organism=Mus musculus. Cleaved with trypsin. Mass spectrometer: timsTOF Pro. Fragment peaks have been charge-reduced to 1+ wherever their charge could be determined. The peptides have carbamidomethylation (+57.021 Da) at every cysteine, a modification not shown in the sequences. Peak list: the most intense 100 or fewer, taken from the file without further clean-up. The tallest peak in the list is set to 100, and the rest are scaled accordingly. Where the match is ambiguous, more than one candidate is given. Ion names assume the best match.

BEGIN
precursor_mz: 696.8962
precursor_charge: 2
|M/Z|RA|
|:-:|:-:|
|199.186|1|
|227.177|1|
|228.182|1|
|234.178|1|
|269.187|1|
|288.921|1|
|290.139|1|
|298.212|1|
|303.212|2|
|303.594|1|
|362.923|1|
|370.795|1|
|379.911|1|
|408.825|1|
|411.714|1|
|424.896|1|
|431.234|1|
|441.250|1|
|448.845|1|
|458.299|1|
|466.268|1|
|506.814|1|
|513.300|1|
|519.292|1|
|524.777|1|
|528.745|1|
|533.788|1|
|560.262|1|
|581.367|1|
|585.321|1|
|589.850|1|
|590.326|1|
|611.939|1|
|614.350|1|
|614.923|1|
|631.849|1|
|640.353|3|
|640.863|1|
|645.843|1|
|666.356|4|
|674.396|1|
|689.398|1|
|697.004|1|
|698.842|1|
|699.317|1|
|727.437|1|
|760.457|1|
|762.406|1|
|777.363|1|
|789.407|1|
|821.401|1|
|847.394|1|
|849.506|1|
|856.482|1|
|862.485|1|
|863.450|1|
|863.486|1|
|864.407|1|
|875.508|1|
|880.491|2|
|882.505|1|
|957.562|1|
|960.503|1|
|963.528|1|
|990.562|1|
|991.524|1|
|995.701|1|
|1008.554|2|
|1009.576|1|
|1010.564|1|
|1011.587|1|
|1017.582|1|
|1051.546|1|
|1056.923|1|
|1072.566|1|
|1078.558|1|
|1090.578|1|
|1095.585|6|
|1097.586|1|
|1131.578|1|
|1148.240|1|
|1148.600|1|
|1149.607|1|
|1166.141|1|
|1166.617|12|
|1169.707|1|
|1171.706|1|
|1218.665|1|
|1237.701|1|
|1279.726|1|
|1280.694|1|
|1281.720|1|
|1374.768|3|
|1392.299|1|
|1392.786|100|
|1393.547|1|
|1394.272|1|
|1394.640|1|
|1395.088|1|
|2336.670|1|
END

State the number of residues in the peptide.
It contains 11 residues.

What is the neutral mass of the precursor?
(m/z − 1.00728) × 2 = 1391.778 Da.

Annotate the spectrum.
303.212 y2 | 519.292 y4 | 666.356 y5 | 880.491 y6 | 1008.554 y7 | 1095.585 y8 | 1166.617 y9 | 640.353 y10 2+ | 227.177 b2 | 298.212 b3 | 513.300 b5 | 727.437 b6 | 1090.578 b9 | 1218.665 b10 | 862.485 y6-H2O | 863.450 y6-NH3 | 991.524 y7-NH3 | 1078.558 y8-NH3 | 1148.600 y9-H2O | 1149.607 y9-NH3 | 631.849 y10-NH3 2+ | 856.482 b7-H2O | 1072.566 b9-H2O | 1392.786 precursor | 863.486 y6-H2O iso1

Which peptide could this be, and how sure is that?
LIASQK(+86.04)FTDKR (highly likely, 90%)

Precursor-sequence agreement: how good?
The error is +0.4 ppm relative to the theoretical m/z of 696.8959.

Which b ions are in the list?
b2, b3, b5, b6, b9 and b10.